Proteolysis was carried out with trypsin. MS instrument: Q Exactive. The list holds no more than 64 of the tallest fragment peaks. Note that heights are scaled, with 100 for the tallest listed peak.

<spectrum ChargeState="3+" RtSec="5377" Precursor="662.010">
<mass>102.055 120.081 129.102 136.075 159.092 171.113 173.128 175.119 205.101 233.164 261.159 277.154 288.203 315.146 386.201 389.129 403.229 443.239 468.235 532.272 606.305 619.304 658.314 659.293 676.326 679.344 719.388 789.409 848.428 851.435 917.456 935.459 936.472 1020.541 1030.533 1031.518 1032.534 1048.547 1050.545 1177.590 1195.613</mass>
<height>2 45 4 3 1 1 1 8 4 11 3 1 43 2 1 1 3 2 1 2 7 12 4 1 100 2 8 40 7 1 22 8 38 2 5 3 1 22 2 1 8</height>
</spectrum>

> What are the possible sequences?
1. KWQYLESIFIGSEDIR (0.99)

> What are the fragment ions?
immonium E: 102.055
immonium F: 120.081
immonium Y: 136.075
immonium W: 159.092
internal IG: 171.113
y1: 175.119
internal IF-CO: 233.164
internal IF: 261.159
internal YL: 277.154
y2: 288.203
internal WQ: 315.146
y3-NH3: 386.201
internal GSED: 389.129
y3: 403.229
b3: 443.239
b7++: 468.235
y4: 532.272
b4: 606.305
y5: 619.304
y6-H2O: 658.314
y6-NH3: 659.293
y6: 676.326
b5: 719.388
y7: 789.409
b6: 848.428
b7-H2O: 917.456
b7: 935.459
y8: 936.472
b8-H2O: 1030.533
b8-NH3: 1031.518
y9-NH3: 1032.534
b8: 1048.547
b9: 1195.613